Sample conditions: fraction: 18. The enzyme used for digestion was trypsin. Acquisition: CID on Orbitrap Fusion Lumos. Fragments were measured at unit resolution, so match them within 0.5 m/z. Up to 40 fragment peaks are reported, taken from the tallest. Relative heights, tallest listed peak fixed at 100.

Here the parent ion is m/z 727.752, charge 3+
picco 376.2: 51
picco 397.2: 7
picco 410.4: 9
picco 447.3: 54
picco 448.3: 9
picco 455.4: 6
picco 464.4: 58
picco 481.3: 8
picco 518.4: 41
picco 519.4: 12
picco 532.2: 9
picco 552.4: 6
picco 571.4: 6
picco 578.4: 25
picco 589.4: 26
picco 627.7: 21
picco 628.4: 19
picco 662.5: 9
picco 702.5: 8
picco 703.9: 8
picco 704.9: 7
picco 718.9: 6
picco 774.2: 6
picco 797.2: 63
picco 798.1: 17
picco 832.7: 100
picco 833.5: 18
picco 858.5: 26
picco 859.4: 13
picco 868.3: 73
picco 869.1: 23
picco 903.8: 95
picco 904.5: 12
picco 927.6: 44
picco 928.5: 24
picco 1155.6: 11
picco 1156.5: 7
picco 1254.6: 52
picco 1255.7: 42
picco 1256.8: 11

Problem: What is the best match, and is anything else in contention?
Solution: [TMT6plex]-NLNWTPAEVPQLAAAK[TMT6plex] (confident, 99%)

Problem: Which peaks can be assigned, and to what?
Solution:
* 376.2 = y1 +K[TMT6plex]
* 447.3 = y2 +A
* 518.4 = y3 +A
* 589.4 = y4 +A
* 702.5 = y5 +L
* 927.6 = y7 +PQ
* 464.4 = y7^2
* 662.5 = y11^2
* 858.5 = b5
* 1254.6 = b9
* 627.7 = b9^2
* 797.2 = b12^2 +PQL
* 832.7 = b13^2 +A
* 868.3 = b14^2 +A
* 903.8 = b15^2 +A
* 703.9 = y12-H2O^2
* 578.4 = y9^2 or b8^2
* 1155.6 = b8 or y9
* 448.3 = y2 M+1
* 519.4 = y3 M+1
* 859.4 = b5 M+1
* 928.5 = y7 M+1
* 1255.7 = b9 M+1

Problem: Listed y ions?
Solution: y1, y2, y3, y4, y5, y7 and y11.

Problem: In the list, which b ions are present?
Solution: b5, b9, b12, b13, b14 and b15.

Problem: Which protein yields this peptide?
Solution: PAX-interacting protein 1 (PAXIP1, Q6ZW49), residues 263 to 278.

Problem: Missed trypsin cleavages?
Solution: No missed cleavages.